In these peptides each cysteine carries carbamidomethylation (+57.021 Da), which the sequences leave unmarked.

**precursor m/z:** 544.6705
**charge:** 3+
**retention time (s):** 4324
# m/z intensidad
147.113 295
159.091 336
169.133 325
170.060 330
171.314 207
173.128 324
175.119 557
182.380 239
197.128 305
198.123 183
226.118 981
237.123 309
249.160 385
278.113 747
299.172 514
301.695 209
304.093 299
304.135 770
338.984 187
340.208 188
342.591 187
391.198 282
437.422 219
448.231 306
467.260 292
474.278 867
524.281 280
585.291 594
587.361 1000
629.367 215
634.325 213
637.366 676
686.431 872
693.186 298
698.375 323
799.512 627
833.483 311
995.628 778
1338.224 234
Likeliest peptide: PQLQGIPVLVLGNKR
Estimated confidence: 0.99
Lower-ranked matches: -
PTMs: none
Calculated mass: 1630.9883 Da
Intensity explained: 53%
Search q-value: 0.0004
Observed mass: 1630.990 Da
Residues the ladder does not order: P1-Q2, L3-Q4, P7-V8, G12-K14
Peak assignments:
| m/z | ion |
|---|---|
| 587.361 | y(5) |
| 226.118 | b(2) |
| 686.431 | y(6) |
| 474.278 | y(4) |
| 995.628 | y(9) |
| 637.366 | b(6) |
| 799.512 | y(7) |
| 175.119 | y(1) |
| 299.172 | int. LQG |
| 169.133 | int. PV-CO |
| 833.483 | b(8) |
| 197.128 | int. PV |
| 467.260 | b(4) |
| 524.281 | b(5) |
| 198.123 | a(2) |

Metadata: Biological source: Bos taurus. The sample: material: anterior pituitary; time: 21 weeks of age. The protein sample was treated with trypsin for digestion. Acquisition: HCD on Q Exactive HF.